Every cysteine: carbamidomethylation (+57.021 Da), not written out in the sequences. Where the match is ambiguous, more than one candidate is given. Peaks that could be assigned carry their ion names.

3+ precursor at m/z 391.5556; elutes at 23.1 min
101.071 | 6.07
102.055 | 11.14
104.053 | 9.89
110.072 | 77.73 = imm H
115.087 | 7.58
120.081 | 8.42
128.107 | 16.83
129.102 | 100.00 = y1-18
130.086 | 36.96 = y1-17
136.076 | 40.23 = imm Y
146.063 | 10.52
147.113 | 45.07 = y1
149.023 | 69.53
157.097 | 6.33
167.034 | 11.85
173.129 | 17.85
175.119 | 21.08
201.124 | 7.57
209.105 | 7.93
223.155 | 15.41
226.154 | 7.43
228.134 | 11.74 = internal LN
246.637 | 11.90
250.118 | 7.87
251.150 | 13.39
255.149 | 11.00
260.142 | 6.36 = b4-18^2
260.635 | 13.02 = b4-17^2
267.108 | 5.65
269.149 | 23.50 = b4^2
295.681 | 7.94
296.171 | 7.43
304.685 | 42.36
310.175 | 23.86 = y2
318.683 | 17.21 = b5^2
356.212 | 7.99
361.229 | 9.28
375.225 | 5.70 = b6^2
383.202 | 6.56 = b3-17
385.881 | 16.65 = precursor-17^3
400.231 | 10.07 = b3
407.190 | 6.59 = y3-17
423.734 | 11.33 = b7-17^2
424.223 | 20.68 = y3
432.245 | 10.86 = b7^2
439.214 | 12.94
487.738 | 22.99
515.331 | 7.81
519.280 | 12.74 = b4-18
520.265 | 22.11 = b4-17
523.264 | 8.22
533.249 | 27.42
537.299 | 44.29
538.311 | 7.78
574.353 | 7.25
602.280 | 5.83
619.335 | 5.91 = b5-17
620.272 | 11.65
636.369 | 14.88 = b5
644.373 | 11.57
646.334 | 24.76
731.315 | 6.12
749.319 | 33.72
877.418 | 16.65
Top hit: KRN(deam)HVLNYK
Probability correct: 95%
Modified residues: deamidation on N3; Chemical formula: C52H85N17O14; Precursor error: -1.0 ppm; Bond coverage: 6 of 8; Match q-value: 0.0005; Taxon: Mus musculus; Neutral mass: 1171.645 Da; Order not fixed by the main ion series: K1-N3

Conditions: The sample is from Mus musculus. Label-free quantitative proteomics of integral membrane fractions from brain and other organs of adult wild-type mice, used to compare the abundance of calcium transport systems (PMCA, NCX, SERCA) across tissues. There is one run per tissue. The digestion used trypsin.